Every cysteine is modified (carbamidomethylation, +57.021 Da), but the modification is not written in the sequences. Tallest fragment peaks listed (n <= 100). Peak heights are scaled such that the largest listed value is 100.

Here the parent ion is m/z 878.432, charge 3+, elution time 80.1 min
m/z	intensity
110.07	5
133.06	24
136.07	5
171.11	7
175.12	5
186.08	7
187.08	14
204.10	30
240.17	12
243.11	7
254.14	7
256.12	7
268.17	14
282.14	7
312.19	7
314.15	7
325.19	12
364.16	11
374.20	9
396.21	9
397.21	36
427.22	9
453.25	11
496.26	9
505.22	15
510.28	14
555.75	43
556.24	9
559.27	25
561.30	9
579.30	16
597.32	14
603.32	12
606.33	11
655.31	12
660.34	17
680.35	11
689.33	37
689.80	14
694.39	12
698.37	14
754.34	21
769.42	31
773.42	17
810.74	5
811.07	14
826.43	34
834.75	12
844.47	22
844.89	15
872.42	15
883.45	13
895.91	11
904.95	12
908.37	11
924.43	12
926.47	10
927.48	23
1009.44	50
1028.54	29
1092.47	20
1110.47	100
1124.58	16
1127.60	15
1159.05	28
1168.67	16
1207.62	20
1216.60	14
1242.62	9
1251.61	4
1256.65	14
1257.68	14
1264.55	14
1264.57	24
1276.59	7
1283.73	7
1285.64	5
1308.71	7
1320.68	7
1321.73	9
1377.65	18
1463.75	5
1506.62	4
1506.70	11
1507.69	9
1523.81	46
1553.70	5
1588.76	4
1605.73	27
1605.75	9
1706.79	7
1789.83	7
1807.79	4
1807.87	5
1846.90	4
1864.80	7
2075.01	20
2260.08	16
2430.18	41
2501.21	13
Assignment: TPGHPENFETPGIEVTTGPLGQGIAN
Posterior probability: 99%
Specificity: one end was not made by the enzyme
Fragment assignments:
ion	m/z
y1	133.06
y2	204.10
y4	374.20
y8	769.42
y9	826.43
y10	927.48
y11	1028.54
y12	1127.60
y13	1256.65
y16	1523.81
b3	256.12
b9	1009.44
b9++	505.22
b10	1110.47
b10++	555.75
b12	1264.55
b13	1377.65
b13++	689.33
b14	1506.70
b15	1605.75
b16	1706.79
b17	1807.87
b20	2075.01
b22	2260.08
b23++	1159.05
b24	2430.18
b25	2501.21
b10-H2O	1092.47
b15-NH3	1588.76
b16-H2O++	844.89
b17-H2O	1789.83
b17-NH3++	895.91
b18-H2O	1846.90
b18-NH3++	924.43
b25-NH3++	1242.62
a2	171.11
p-H2O+++	872.42
internal HPE	364.16
internal PGIEVT	597.32
immonium H	110.07

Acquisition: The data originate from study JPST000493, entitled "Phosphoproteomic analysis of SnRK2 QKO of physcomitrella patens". Phosphopeptide analysis by LC-MS/MS on a TripleTOF 5600; identification with Mascot and label-free quantification with Skyline. Sample conditions: organism: Physcomitrella patens. The digest was prepared with trypsin. Mass spectrometer used: TripleTOF 5600.